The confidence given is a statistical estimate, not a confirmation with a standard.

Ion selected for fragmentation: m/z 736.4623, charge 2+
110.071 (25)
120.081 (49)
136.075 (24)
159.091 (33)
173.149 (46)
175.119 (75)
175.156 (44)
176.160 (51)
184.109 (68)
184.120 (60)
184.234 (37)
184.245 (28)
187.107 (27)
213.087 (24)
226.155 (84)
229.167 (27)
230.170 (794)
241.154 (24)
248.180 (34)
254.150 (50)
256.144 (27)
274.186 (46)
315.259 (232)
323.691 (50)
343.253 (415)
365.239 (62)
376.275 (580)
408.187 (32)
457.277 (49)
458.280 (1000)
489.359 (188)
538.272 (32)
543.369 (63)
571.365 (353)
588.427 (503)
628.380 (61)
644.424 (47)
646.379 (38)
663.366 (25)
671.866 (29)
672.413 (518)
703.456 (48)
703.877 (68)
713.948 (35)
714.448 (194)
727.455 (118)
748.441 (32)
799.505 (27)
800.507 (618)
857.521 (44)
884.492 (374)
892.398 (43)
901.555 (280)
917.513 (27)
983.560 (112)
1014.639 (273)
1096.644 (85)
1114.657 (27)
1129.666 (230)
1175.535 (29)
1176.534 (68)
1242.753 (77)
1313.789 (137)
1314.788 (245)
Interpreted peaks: 376.275 y1 +K(+229.16), 489.359 y2 +L, 588.427 y3 +V, 703.456 y4 +D, 800.507 y5 +P, 901.555 y6 +T, 1014.639 y7 +I, 1129.666 y8 +D, 343.253 b1 +(+229.16)-I, 458.280 b2 +D, 571.365 b3 +I, 672.413 b4 +T, 884.492 b6 +PD, 983.560 b7 +V, 1096.644 b8 +L, 315.259 a1, 543.369 a3, 727.455 p-H2O^2, 213.087 PD internal, 230.170 whole tag
Ranked matches: {"(+229.16)-IDITPDVLK(+229.16)": "secure"}
Molecular formula: C62[13C]8H120N12[15N]2O19
Monoisotopic mass: 1470.9063 Da
Backbone bonds with an ion: 8 of 8
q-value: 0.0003
Protein: OmpH family outer membrane protein (DQK91_20255, A0A6P1ZAS1)
Position in protein: 155-163
Organism: Oceanidesulfovibrio marinus
Observed mass: 1470.910 Da
Order taken from the database: none

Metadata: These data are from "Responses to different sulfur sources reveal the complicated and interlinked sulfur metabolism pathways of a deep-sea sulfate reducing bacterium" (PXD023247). Organism: Oceanidesulfovibrio marinus. Enzyme: trypsin. Instrument and fragmentation method: Q Exactive Plus, HCD.